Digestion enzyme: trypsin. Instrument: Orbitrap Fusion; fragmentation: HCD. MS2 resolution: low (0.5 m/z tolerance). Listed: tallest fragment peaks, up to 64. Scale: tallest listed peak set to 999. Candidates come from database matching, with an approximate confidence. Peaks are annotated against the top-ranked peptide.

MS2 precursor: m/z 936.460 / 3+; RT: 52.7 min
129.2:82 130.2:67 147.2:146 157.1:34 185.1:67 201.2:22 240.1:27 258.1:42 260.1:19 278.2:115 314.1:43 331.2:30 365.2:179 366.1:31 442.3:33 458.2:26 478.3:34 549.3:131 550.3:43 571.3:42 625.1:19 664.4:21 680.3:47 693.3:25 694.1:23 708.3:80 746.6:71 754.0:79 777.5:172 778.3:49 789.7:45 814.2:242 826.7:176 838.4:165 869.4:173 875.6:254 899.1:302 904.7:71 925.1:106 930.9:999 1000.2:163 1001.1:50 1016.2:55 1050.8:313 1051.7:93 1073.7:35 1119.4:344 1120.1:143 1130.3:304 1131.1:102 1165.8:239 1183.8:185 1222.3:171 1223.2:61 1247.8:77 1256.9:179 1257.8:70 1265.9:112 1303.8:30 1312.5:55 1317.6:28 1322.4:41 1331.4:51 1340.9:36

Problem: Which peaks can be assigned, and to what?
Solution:
y1 147.2
y2 278.2
y3 365.2
y4 478.3
y5 549.3
y6 664.4
y14^2+ 814.2
y17^2+ 1000.2
y18^2+ 1050.8
y19^2+ 1119.4
y20^2+ 1183.8
y21^2+ 1247.8
y23^3+ 899.1
b2 185.1
b3 314.1
b4 442.3
b5 571.3
b6 708.3
b17^2+ 1016.2
b19^2+ 1130.3
b20^2+ 1165.8
b21^2+ 1222.3
b22^2+ 1265.9
b23^2+ 1331.4
y1-18 129.2
y2-18 260.1
b22-18^2+ 1256.9
a2 157.1
a6 680.3
y7 or b20^3+ 777.5
y22-18^3+ or y22-17^3+ 869.4
y3 isotope 366.1
y5 isotope 550.3

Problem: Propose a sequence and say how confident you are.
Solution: IAEQEHTQEDLQHLRSDLDAISMK
Estimated probability: 0.99